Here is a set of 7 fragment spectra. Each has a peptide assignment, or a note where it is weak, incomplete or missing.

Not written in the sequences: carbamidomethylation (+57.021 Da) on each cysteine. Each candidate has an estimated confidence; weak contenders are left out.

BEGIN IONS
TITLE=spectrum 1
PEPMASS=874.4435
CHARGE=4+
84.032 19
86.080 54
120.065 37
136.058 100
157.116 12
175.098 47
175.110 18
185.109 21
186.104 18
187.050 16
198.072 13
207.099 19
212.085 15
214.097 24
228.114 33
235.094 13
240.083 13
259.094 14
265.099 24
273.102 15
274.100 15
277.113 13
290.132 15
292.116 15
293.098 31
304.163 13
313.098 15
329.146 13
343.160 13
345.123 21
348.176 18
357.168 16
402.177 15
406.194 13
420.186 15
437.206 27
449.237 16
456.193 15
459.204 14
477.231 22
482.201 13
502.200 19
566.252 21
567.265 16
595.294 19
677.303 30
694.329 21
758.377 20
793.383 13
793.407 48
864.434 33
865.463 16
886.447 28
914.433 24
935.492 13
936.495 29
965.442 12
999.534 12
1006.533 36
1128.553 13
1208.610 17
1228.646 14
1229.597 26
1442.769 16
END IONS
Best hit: unidentified
Neutral mass: 3493.745 Da

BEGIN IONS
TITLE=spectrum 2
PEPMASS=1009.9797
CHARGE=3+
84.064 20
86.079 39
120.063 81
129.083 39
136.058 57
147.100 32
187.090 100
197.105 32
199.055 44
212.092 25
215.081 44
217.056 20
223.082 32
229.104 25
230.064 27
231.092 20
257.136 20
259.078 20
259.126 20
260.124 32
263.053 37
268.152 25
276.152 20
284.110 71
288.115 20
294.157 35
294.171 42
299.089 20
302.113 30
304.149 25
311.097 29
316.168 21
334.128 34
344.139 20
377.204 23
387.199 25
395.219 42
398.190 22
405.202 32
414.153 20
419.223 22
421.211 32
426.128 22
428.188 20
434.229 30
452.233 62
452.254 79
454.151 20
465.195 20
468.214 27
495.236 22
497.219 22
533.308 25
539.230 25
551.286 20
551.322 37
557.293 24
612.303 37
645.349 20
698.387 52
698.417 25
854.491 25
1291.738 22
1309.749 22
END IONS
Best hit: no confident match
Neutral mass: 3026.917 Da

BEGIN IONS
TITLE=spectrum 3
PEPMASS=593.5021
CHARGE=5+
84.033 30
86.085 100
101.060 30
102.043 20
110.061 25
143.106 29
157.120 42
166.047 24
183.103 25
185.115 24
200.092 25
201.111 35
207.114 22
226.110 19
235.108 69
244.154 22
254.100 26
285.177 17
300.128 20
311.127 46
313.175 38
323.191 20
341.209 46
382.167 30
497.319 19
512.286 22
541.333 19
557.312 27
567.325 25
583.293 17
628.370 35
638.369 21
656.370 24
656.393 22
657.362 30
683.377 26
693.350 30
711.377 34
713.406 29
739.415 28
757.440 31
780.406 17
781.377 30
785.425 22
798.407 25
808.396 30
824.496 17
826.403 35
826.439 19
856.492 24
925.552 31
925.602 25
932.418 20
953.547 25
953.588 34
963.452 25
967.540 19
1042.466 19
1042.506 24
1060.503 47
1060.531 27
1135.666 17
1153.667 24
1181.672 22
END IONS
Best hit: unassigned
Neutral mass: 2962.474 Da

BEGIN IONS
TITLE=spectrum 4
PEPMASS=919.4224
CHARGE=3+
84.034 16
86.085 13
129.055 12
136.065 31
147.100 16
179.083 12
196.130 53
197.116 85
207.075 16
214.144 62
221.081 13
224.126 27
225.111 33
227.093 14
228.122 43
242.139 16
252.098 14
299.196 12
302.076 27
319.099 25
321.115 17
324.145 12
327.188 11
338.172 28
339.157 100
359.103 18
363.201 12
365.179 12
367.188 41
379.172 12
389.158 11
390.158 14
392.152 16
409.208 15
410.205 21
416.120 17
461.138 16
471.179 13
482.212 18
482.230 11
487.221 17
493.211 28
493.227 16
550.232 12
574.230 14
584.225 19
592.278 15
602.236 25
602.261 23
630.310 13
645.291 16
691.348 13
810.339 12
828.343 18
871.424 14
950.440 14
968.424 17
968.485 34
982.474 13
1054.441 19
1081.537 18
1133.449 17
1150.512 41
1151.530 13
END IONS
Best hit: not identified
Neutral mass: 2755.245 Da

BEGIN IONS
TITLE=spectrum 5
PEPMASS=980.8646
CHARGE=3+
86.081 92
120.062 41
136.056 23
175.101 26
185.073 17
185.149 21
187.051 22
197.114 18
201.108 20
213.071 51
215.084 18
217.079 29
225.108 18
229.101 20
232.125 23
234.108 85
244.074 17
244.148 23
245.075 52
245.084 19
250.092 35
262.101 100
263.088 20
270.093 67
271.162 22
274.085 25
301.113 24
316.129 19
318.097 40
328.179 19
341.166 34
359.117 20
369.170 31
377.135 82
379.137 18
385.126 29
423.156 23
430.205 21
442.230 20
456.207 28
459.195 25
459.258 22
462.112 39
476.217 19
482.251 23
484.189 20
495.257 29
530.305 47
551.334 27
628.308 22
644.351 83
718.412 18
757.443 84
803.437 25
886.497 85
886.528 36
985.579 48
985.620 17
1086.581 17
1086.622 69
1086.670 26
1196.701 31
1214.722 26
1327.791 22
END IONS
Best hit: no reliable match
Neutral mass: 2939.572 Da

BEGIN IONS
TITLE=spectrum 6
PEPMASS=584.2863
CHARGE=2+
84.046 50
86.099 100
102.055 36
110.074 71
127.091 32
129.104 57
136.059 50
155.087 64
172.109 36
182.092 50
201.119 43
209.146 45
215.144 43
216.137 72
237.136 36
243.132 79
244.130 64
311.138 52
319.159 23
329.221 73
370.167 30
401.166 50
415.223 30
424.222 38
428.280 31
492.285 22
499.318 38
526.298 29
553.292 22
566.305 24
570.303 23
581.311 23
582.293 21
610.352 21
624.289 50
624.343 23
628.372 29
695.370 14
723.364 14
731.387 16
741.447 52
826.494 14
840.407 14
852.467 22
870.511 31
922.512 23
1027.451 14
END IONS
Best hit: unassigned
Neutral mass: 1166.558 Da

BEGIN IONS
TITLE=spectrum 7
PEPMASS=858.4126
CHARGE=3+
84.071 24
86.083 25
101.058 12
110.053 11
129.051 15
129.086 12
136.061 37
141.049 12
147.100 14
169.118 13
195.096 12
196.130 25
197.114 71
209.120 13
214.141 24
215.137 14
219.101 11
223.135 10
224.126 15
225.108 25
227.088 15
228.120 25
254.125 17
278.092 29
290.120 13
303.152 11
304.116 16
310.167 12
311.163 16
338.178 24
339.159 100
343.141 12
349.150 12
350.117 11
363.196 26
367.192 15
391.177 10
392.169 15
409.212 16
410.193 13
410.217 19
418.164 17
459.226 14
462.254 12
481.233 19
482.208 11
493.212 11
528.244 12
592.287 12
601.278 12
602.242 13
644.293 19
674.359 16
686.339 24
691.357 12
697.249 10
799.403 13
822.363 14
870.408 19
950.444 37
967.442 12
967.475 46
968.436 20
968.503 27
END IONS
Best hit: not identified
Neutral mass: 2572.216 Da

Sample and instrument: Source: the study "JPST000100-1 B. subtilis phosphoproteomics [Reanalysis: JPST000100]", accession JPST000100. The specimen is from Bacillus subtilis. Protein digestion was performed with trypsin. Data were collected on TripleTOF 5600.